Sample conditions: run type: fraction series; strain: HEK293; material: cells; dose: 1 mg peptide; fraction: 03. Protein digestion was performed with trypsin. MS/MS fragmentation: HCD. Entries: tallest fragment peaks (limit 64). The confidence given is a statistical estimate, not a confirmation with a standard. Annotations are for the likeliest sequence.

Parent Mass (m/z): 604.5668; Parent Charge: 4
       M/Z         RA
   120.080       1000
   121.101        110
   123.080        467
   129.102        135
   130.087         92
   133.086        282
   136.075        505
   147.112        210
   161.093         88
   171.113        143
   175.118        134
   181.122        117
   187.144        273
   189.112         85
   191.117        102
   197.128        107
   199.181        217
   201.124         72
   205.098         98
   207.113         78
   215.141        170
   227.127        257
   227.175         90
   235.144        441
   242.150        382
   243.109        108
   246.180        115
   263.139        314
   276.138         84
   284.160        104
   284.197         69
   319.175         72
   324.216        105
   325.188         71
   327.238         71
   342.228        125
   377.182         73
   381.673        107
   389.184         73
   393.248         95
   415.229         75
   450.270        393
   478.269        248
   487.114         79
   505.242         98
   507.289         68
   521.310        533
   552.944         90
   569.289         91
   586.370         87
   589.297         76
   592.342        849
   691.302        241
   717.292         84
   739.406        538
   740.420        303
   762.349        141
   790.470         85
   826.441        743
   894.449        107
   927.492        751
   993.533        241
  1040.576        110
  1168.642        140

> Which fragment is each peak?
F immonium 120.080 | y1-H2O 129.102 | y1-NH3 130.087 | Y immonium 136.075 | y1 147.112 | internal LG 171.113 | y3^2 197.128 | internal LL-CO 199.181 | internal GF 205.098 | internal LL 227.175 | a2 235.144 | internal LGA 242.150 | internal NGA 243.109 | y2 246.180 | b2 263.139 | internal LLG 284.197 | b3 377.182 | y3 393.248 | y4 450.270 | b5 505.242 | y5 521.310 | y6 592.342 | b7 691.302 | y7 739.406 | b8 762.349 | y8 826.441 | y9 927.492 | y10 1040.576 | y12 1168.642

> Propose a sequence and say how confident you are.
VYNGAADAASTLLGAITSFAAGFVK
ID confidence: 0.99

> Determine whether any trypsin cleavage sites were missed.
None present.